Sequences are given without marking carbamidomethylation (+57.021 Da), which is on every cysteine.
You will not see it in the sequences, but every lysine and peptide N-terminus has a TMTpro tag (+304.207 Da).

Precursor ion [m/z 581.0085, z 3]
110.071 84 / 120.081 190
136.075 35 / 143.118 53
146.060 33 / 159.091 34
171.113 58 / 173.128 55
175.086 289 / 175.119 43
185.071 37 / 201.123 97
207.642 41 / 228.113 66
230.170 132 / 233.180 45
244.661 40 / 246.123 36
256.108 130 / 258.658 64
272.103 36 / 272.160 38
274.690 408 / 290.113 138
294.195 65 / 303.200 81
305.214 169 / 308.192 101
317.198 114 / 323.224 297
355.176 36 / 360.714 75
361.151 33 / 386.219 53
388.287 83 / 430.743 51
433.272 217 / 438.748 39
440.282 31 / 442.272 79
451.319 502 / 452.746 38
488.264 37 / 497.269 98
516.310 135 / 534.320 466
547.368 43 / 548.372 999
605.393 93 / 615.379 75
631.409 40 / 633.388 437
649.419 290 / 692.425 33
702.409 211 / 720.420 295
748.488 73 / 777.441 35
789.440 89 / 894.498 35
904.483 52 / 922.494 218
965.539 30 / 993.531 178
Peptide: QTVSW(ox)AVTPK
Conf.: 0.90
Modified residues: oxidation on W5 | Elemental formula: C67[13C]14H131N15[15N]4O22 | Bond coverage: 9 of 9 | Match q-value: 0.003 | Measured neutral mass: 1740.004 Da | Residues whose order the peaks leave open: none
Peaks accounted for: 451.319 [y1 +K], 548.372 [y2 +P], 274.690 [y2++], 649.419 [y3 +T], 748.488 [y4 +V], 433.272 [b1 +Q], 534.320 [b2 +T], 633.388 [b3 +V], 720.420 [b4 +S], 922.494 [b5 +W(ox)], 993.531 [b6 +A], 631.409 [y3-H2O], 516.310 [b2-H2O], 615.379 [b3-H2O], 702.409 [b4-H2O], 904.483 [b5-H2O], 605.393 [a3], 692.425 [a4], 894.498 [a5], 965.539 [a6], 143.118 [int. AV-CO], 171.113 [int. AV], 173.128 [int. TV-CO], 201.123 [int. TV], 272.103 [int. SW(ox)-H2O], 272.160 [int. AVT], 290.113 [int. SW(ox)], 361.151 [int. SW(ox)A], 159.091 [W immonium], 305.214 [intact tag]

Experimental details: Biological source: Homo sapiens. The protein sample was treated with trypsin for digestion. Instrument: Orbitrap Exploris 480, HCD.